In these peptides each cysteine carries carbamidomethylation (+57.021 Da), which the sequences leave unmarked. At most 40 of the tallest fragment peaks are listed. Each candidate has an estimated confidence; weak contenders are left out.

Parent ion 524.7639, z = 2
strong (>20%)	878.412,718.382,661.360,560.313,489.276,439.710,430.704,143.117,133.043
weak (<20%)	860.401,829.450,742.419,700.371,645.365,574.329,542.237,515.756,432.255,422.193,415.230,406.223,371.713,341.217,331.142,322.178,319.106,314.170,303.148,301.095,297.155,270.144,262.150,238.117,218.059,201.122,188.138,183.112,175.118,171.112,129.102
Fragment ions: y1 +R (175.118); y2 +S (262.150); y4 +GI (432.255); y5 +G (489.276); y6 +A (560.313); y7 +T (661.360); y8 +G (718.382); y9 +C (878.412); y9 2+ (439.710); b2 +GL (171.112); b3 +C (331.142); y4-NH3 (415.230); y7-H2O 2+ (322.178); y8-H2O (700.371); y9-H2O (860.401); y9-H2O 2+ (430.704); b6-H2O (542.237); a2 (143.117); a3 (303.148); prec-H2O 2+ (515.756); internal IS-H2O (183.112); internal IS (201.122); internal CG (218.059); internal CGT-H2O (301.095); internal CGT (319.106); immonium C(cam) (133.043)
Candidate: GLCGTAGGISR
How sure: 99%
Could also be: none in contention
Molecular formula: C41H73N15O15S | Cleavages seen: 8 of 10 | Protein match: Keratin, type I cuticular Ha6 (KRT36, O76013) | Protein positions: 17-27 | Precursor neutral mass: 1047.513 Da

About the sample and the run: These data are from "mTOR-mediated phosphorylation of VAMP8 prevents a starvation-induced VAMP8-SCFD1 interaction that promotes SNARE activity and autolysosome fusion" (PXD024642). organism=Homo sapiens. The digest was prepared with trypsin. These are HCD spectra acquired on LTQ Orbitrap.